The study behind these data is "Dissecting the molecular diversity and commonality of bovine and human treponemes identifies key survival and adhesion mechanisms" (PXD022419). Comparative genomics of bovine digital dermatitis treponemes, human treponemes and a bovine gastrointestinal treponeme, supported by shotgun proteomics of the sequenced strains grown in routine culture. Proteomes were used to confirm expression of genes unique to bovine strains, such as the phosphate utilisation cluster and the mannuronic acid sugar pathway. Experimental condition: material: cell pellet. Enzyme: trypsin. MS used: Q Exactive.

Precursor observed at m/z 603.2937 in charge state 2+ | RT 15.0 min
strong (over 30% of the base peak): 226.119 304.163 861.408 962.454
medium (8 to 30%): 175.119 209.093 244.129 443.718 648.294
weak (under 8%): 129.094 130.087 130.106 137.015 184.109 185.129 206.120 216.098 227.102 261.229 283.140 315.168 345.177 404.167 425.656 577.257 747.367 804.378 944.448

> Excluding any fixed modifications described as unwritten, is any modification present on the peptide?
No, none to report.

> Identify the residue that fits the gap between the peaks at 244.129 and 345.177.
Gap: 101.048 | Match: threonine (T) | Residue mass: 101.048

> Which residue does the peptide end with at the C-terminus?
Arginine, i.e. R.

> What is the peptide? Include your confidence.
DKTGGVAASDER - 99%

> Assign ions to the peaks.
y(1): 175.119
y(2): 304.163
y(5): 577.257
y(6): 648.294
y(7): 747.367
y(8): 804.378
y(9): 861.408
y(10): 962.454
b(2): 244.129
b(3): 345.177
b(7)++: 315.168
y(10)-H2O: 944.448
b(2)-H2O: 226.119
b(2)-NH3: 227.102
int TGG: 216.098

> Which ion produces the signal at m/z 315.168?
The peak at m/z 315.168 belongs to b(7)++, i.e. the first 7 residues (DKTGGVA), charge 2+.